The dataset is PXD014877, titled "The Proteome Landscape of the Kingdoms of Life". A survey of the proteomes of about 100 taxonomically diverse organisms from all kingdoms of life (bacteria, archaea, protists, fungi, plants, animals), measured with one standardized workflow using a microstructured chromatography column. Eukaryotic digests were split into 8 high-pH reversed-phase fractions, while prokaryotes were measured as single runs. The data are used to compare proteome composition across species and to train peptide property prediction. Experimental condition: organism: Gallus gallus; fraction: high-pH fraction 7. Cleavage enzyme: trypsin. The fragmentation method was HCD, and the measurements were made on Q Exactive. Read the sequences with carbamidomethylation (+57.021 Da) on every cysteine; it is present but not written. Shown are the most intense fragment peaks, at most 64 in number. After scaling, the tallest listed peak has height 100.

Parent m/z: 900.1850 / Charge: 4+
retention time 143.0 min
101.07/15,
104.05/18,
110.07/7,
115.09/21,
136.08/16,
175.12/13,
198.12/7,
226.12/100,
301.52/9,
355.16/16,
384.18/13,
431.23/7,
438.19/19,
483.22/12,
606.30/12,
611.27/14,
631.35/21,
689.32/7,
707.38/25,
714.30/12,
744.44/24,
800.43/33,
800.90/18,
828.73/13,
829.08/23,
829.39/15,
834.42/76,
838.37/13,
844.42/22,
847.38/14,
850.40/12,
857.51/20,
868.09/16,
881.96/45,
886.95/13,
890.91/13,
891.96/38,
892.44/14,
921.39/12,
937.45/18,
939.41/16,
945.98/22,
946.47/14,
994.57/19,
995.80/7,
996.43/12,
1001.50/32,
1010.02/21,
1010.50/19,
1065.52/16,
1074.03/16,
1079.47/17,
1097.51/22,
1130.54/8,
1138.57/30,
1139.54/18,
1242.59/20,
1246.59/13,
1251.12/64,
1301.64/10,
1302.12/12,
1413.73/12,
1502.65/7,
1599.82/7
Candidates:
* GTPQPDPATMTPQEQQQYWYQQHLLSLQQR - 0.99
Mods: none
Calculated mass: 3596.7107 Da
Bonds covered: 17 of 29
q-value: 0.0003
Protein: YLP motif-containing protein 1 (YLPM1, A0A8V0XWJ5)
Protein's organism: Gallus gallus
Measured neutral mass: 3596.711 Da
Order not shown by the fragments: G1-Q4, P5-D6, P7-M10, P12-Q13, Y20-Q22, S26-L27
Fragment matches: 101.07 [imm Q], 104.05 [imm M], 110.07 [imm H], 136.08 [imm Y], 175.12 [y(1)], 198.12 [internal PQ-CO], 226.12 [internal PQ], 355.16 [internal PQE], 384.18 [b(4)], 431.23 [y(3)], 438.19 [internal PQPD], 483.22 [internal PQEQ], 631.35 [y(5)], 707.38 [y(11)^2], 744.44 [y(6)], 800.43 [y(12)^2], 834.42 [y(19)^3], 847.38 [b(9)-H2O], 857.51 [y(7)], 868.09 [y(20)^3], 881.96 [y(13)^2], 937.45 [y(14)-NH3^2], 945.98 [y(14)^2], 994.57 [y(8)], 996.43 [b(10)], 1001.50 [y(24)^3], 1010.02 [y(15)^2], 1065.52 [y(16)-NH3^2], 1074.03 [y(16)^2], 1079.47 [b(11)-H2O], 1097.51 [b(11)], 1138.57 [y(17)^2], 1242.59 [y(19)-NH3^2], 1251.12 [y(19)^2], 1301.64 [y(20)^2], 1599.82 [y(12)]